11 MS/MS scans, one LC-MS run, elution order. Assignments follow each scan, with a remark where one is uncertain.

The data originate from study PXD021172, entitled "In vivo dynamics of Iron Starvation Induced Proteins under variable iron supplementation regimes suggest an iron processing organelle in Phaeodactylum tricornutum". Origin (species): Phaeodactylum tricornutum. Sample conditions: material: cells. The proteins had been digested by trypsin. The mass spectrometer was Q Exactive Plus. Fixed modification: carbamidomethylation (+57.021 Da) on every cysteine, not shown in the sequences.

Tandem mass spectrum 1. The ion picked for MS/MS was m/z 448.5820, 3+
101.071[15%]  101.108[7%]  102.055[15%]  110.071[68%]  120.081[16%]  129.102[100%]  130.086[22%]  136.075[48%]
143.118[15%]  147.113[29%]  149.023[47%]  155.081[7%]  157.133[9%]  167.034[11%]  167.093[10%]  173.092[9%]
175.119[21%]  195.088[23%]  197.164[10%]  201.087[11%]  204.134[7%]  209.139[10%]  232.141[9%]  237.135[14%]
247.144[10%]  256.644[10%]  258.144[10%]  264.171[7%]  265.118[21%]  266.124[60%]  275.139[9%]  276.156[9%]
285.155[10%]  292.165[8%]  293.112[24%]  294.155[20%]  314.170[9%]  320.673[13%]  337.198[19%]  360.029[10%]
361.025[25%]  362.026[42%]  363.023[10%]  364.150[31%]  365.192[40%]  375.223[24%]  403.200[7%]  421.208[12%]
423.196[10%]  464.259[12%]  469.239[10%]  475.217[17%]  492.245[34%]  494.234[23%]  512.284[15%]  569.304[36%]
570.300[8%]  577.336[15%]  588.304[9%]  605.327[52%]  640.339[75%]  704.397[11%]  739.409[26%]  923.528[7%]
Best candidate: KVPEWVPWFR, probability 75%
Neutral mass: 1342.724 Da
Interpreted peaks: a1 at 101.108; imm. E at 102.055; imm. F at 120.081; y1 at 175.119; b5^2 at 320.673; y4-NH3 at 588.304; y4 at 605.327; b5 at 640.339; y5 at 704.397; b6 at 739.409

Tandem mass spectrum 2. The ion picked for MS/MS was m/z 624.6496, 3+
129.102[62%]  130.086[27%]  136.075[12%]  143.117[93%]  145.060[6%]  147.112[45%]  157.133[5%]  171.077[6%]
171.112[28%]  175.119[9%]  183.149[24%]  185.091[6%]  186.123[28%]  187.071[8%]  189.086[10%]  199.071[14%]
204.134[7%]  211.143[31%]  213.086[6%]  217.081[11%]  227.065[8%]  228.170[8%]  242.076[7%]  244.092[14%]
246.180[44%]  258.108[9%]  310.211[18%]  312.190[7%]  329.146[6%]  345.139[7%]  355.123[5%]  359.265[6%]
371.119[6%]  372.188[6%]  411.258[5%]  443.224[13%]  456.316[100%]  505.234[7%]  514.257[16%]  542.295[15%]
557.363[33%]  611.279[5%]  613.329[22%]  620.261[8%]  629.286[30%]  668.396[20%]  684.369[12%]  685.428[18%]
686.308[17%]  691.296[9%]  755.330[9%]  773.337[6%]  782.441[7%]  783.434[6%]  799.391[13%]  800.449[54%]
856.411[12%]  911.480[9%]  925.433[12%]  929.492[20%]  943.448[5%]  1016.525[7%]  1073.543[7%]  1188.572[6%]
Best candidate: AVGKGEAADGSEDQTPIVK, probability 99%
Mass error: -0.1 ppm
Backbone bonds with an ion: 14 of 18
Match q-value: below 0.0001
Neutral mass: 1870.927 Da
Interpreted peaks: y1-H2O at 129.102; y1-NH3 at 130.086; a2 at 143.117; GS internal at 145.060; y1 at 147.112; b2 at 171.112; PI-CO internal at 183.149; GK internal at 186.123; GE internal at 187.071; SE-CO internal at 189.086; SE-H2O internal at 199.071; PI internal at 211.143; SE internal at 217.081; y2-H2O at 228.170; DQ internal at 244.092; y2 at 246.180; GEA internal at 258.108; PIV internal at 310.211; TPI internal at 312.190; GEAA internal at 329.146; DQT internal at 345.139; y3 at 359.265; GKGE internal at 372.188; TPIV internal at 411.258; y4 at 456.316; b6 at 542.295; y5 at 557.363; b7 at 613.329; y6-NH3 at 668.396; b8 at 684.369; y6 at 685.428; y7-H2O at 782.441; b9 at 799.391; y7 at 800.449; b10 at 856.411; y8-H2O at 911.480; b11-H2O at 925.433; y8 at 929.492; b11 at 943.448; y9 at 1016.525; y10 at 1073.543; y11 at 1188.572

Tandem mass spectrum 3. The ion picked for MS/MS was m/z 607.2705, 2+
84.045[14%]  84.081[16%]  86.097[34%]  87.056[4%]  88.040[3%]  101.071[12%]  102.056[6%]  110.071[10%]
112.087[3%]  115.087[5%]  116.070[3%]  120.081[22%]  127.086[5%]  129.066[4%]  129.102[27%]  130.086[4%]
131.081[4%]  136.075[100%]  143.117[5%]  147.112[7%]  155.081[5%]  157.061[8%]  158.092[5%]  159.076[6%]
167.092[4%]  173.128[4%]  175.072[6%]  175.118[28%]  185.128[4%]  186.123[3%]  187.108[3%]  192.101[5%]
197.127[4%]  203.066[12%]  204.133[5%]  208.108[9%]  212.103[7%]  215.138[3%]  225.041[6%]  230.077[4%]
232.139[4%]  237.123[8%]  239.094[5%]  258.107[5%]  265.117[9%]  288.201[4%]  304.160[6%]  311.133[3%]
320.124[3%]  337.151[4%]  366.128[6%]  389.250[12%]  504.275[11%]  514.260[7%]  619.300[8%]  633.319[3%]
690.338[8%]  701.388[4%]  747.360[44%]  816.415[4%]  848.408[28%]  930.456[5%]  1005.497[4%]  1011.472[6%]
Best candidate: SDYTGADDTIR, probability 99%
Mass error: +0.5 ppm
Backbone bonds with an ion: 9 of 10
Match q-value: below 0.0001
Neutral mass: 1212.526 Da
Interpreted peaks: imm. L/I at 86.097; imm. D at 88.040; GA-CO internal at 101.071; imm. R-NH3 at 112.087; GA internal at 129.066; TG-CO internal at 131.081; imm. Y at 136.075; y1-NH3 at 158.092; TG internal at 159.076; a2 at 175.072; y1 at 175.118; TI-H2O internal at 197.127; b2 at 203.066; TI internal at 215.138; YT-CO internal at 237.123; YT internal at 265.117; y2 at 288.201; b3 at 366.128; y3 at 389.250; y4 at 504.275; y5 at 619.300; y6 at 690.338; y7 at 747.360; y8 at 848.408; y9 at 1011.472

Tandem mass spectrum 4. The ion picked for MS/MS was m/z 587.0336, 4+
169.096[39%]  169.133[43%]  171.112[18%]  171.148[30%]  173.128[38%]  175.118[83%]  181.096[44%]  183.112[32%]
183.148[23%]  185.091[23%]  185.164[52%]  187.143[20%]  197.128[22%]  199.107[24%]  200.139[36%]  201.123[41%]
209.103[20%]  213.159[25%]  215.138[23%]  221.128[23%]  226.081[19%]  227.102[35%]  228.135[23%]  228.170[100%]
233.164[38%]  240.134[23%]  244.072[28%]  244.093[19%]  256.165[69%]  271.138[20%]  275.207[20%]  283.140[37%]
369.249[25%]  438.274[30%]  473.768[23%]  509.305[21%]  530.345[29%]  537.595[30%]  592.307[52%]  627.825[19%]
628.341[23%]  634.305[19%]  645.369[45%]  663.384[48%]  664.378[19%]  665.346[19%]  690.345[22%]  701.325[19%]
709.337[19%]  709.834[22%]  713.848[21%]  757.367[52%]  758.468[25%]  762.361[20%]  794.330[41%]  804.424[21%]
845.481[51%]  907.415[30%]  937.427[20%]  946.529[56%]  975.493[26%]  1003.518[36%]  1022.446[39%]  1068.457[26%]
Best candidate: ENLKPVCSPANLDLCDDEKK, probability 90%
Mass error: +0.6 ppm
Backbone bonds with an ion: 7 of 19
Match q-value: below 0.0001
Neutral mass: 2344.105 Da
Interpreted peaks: b2-H2O at 226.081; b2 at 244.093; y2 at 275.207; y5 at 634.305; b6-H2O at 663.384; b6-NH3 at 664.378; y12^2 at 709.337; y12^2 isotope at 709.834; y6 at 794.330; y7 at 907.415; y8 at 1022.446

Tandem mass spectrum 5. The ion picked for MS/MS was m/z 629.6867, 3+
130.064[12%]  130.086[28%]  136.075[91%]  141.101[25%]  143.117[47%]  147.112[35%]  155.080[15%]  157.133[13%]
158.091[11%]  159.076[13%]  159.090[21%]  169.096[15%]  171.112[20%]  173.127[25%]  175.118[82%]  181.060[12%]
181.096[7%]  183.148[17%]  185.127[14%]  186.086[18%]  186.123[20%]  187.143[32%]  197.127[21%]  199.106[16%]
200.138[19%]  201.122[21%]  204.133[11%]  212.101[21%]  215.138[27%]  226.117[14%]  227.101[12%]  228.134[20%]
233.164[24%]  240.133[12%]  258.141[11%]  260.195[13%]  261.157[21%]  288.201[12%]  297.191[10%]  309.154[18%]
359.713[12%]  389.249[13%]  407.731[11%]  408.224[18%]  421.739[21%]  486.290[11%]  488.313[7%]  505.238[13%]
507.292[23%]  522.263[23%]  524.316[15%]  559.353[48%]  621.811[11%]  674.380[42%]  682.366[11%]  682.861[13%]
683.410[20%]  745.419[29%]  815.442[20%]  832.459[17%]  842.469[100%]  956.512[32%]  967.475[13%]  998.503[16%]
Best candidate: QGKPLPPNVNPADAVTIR, probability 99%
Mass error: +0.5 ppm
Backbone bonds with an ion: 13 of 17
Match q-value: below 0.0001
Neutral mass: 1886.038 Da
Interpreted peaks: a2 at 158.091; y1 at 175.118; b2 at 186.086; y3-H2O^2 at 186.123; y2 at 288.201; PPN internal at 309.154; b7^2 at 359.713; y3 at 389.249; b8-H2O^2 at 407.731; b8-NH3^2 at 408.224; y8^2 at 421.739; y4 at 488.313; b5-NH3 at 507.292; PPNVN internal at 522.263; b5 at 524.316; y5 at 559.353; y6 at 674.380; y13^2 at 682.366; y7 at 745.419; b8-NH3 at 815.442; b8 at 832.459; y8 at 842.469; y9 at 956.512

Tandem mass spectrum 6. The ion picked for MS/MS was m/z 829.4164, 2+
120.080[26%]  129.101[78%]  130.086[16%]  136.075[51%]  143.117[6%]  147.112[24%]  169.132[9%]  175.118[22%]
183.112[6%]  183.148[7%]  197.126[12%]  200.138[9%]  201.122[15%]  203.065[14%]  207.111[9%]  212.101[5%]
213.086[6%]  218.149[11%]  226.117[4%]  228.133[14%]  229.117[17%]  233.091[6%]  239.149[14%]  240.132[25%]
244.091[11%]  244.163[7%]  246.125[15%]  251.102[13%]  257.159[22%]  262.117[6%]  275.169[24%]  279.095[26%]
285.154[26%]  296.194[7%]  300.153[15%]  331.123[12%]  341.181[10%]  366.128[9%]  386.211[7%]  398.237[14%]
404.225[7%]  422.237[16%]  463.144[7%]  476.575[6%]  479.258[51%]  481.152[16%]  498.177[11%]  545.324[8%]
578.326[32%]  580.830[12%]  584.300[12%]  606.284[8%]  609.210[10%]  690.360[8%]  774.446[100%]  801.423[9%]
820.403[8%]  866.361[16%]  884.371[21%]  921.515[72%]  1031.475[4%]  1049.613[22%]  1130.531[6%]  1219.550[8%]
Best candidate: YDSDQKFPVVGFGAK, probability 99%
Mass error: +2.1 ppm
Backbone bonds with an ion: 12 of 14
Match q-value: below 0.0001
Neutral mass: 1656.818 Da
Interpreted peaks: imm. F at 120.080; y1-H2O at 129.101; y1-NH3 at 130.086; imm. Y at 136.075; y1 at 147.112; PV-CO internal at 169.132; PV internal at 197.126; y2-H2O at 200.138; y2-NH3 at 201.122; DS internal at 203.065; y2 at 218.149; DQ internal at 244.091; a2 at 251.102; y3-H2O at 257.159; GFG internal at 262.117; y3 at 275.169; b2 at 279.095; PVV internal at 296.194; SDQ internal at 331.123; b3 at 366.128; y4-H2O at 404.225; y4 at 422.237; b4-H2O at 463.144; y5 at 479.258; b4 at 481.152; y6 at 578.326; b5 at 609.210; y13^2 at 690.360; y8 at 774.446; precursor-H2O^2 at 820.403; b7-H2O at 866.361; b7 at 884.371; y9 at 921.515; y10 at 1049.613; b11-NH3 at 1219.550

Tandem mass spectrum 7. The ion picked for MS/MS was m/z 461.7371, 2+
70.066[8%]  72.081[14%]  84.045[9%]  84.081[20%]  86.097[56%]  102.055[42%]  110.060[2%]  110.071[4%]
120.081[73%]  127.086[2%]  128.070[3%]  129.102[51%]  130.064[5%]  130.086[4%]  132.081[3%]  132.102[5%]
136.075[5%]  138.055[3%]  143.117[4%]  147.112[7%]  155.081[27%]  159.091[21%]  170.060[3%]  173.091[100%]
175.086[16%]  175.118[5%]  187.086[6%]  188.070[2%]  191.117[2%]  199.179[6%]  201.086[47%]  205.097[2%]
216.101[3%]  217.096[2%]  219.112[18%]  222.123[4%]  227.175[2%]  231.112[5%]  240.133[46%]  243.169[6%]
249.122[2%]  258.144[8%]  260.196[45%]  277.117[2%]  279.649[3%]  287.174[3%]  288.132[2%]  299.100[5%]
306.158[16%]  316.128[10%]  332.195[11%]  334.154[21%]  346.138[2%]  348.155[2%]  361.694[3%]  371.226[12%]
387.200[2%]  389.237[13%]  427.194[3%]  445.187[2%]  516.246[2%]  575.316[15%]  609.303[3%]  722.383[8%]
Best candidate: AEFWEKL, probability 99%
Mass error: +0.0 ppm
Backbone bonds with an ion: 5 of 6
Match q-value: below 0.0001
Neutral mass: 921.460 Da
Interpreted peaks: imm. E-H2O at 84.045; imm. K-NH3 at 84.081; imm. L/I at 86.097; imm. E at 102.055; imm. F at 120.081; y1 at 132.102; imm. W at 159.091; a2 at 173.091; b2 at 201.086; EK-H2O internal at 240.133; y2-NH3 at 243.169; EF-CO internal at 249.122; EK internal at 258.144; y2 at 260.196; EF internal at 277.117; y4-NH3^2 at 279.649; WE-CO internal at 288.132; FW-CO internal at 306.158; WE internal at 316.128; FW internal at 334.154; b3 at 348.155; y5^2 at 361.694; y3-H2O at 371.226; y3 at 389.237; y4 at 575.316; y5 at 722.383

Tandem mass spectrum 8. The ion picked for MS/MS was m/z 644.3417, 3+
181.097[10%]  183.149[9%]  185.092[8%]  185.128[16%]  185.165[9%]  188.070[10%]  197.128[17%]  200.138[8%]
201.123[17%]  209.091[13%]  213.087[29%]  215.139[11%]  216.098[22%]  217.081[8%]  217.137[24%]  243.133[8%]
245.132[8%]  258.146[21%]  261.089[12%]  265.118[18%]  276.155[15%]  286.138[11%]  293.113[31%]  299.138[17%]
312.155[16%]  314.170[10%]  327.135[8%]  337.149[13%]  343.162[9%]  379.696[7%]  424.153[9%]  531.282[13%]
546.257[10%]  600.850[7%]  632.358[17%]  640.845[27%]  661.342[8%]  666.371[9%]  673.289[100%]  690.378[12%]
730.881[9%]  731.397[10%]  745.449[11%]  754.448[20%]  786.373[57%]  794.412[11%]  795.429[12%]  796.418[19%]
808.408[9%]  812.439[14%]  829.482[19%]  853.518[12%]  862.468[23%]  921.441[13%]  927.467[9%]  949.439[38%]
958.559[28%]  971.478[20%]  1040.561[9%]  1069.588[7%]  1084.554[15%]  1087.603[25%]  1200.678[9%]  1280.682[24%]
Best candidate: EPIPDVPVIYFCRPTK, probability 90%
Mass error: +0.5 ppm
Backbone bonds with an ion: 7 of 15
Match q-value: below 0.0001
Neutral mass: 1930.003 Da
Interpreted peaks: b2-H2O at 209.091; y13^3 at 531.282; y10^2 at 640.845; y5 at 661.342; y11^2 at 690.378; y13^2 at 796.418; y6 at 808.408; y7 at 971.478; y8 at 1084.554; y10 at 1280.682
Probably co-isolated: TREGNDLYYEMIEGGVIKIDEK [z=4] - y2 at 276.155; y5 at 632.358; b6 at 673.289; y6 at 745.449; b7 at 786.373; b8 at 949.439; y9 at 958.559; y10 at 1087.603; y11 at 1200.678

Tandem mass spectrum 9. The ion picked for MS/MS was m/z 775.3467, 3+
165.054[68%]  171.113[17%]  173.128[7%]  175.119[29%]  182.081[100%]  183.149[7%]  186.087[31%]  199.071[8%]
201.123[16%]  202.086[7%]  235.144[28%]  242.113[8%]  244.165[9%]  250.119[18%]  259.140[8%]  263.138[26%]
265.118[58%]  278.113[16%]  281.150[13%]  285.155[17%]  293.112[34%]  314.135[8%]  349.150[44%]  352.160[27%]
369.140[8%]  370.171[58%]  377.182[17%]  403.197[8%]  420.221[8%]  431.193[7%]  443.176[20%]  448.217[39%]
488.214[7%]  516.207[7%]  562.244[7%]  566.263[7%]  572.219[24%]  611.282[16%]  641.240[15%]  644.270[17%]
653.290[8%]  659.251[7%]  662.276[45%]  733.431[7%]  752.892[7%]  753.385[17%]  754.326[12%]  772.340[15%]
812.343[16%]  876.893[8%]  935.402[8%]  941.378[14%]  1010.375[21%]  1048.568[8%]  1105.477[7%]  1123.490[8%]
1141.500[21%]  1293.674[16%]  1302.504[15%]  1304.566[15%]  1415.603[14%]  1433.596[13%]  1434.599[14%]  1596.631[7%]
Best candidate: YEPGSQPSEEESLYVANYVY, probability 90%
Mass error: +0.6 ppm
Backbone bonds with an ion: 5 of 19
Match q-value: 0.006
Neutral mass: 2323.018 Da
Interpreted peaks: y1 at 182.081; PGS internal at 242.113; y2-H2O at 263.138; a2 at 265.118; y2 at 281.150; VAN internal at 285.155; b2 at 293.112; PSE internal at 314.135; ANY internal at 349.150; PGSQ internal at 370.171; NYV internal at 377.182; PSEE internal at 443.176; YVAN internal at 448.217; b5-H2O at 516.207; PSEEE internal at 572.219; b6-H2O at 644.270; PSEEES internal at 659.251; b6 at 662.276; b12-H2O at 1302.504; b13-H2O at 1415.603; b13 at 1433.596; b13 isotope at 1434.599

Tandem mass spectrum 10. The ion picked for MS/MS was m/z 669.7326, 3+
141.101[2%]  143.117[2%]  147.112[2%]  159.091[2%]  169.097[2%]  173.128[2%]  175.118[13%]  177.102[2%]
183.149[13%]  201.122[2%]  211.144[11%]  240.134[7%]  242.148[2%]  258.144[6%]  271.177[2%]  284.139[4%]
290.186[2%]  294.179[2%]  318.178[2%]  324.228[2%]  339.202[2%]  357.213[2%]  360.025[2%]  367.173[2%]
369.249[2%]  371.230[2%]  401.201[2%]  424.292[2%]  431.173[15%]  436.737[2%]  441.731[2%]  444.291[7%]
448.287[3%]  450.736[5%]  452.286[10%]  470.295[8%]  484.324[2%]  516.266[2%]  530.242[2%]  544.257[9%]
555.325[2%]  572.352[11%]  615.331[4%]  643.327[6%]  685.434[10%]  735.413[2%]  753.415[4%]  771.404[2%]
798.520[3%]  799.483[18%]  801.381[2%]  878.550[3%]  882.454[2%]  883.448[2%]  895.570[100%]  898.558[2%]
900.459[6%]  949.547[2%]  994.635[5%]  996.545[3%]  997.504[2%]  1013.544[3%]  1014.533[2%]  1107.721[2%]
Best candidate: EKIVPWM(ox)IVPLIQGVLR, probability 99%
Mass error: +0.4 ppm
Backbone bonds with an ion: 11 of 16
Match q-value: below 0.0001
Neutral mass: 2006.176 Da
Interpreted peaks: imm. W at 159.091; y1 at 175.118; PL-CO internal at 183.149; PL internal at 211.144; b2-H2O at 240.134; IQ internal at 242.148; b2 at 258.144; y2-NH3 at 271.177; PW internal at 284.139; PLI internal at 324.228; b3 at 371.230; PWM(ox) internal at 431.173; b7-H2O^2 at 441.731; y4 at 444.291; y8^2 at 448.287; b7^2 at 450.736; b4-H2O at 452.286; b4 at 470.295; VPWM(ox) internal at 530.242; PWM(ox)I internal at 544.257; y5-NH3 at 555.325; y5 at 572.352; PWM(ox)IV internal at 643.327; y6 at 685.434; b6-H2O at 735.413; y7 at 798.520; y8-NH3 at 878.550; b7-H2O at 882.454; y8 at 895.570; b7 at 900.459; b8-CH4SO at 949.547; y9 at 994.635; b8 at 1013.544; y10 at 1107.721

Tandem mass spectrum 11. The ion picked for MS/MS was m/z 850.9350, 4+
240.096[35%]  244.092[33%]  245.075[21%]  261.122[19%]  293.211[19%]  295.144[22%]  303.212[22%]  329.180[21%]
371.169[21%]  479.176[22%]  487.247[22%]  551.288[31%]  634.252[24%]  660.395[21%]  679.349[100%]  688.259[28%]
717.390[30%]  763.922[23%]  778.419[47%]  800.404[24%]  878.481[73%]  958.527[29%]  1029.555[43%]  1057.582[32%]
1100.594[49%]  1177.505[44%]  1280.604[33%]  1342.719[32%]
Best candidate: DADFDKQLDEIGEGILDLAEIAALQGEEVKR, probability 90%
Mass error: +1.9 ppm
Backbone bonds with an ion: 8 of 30
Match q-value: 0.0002
Neutral mass: 3399.711 Da
Interpreted peaks: GEG internal at 244.092; y2 at 303.212; y6 at 717.390; y14^2 at 763.922; y8 at 958.527; y9 at 1029.555; y10 at 1100.594; b10 at 1177.505; y12 at 1342.719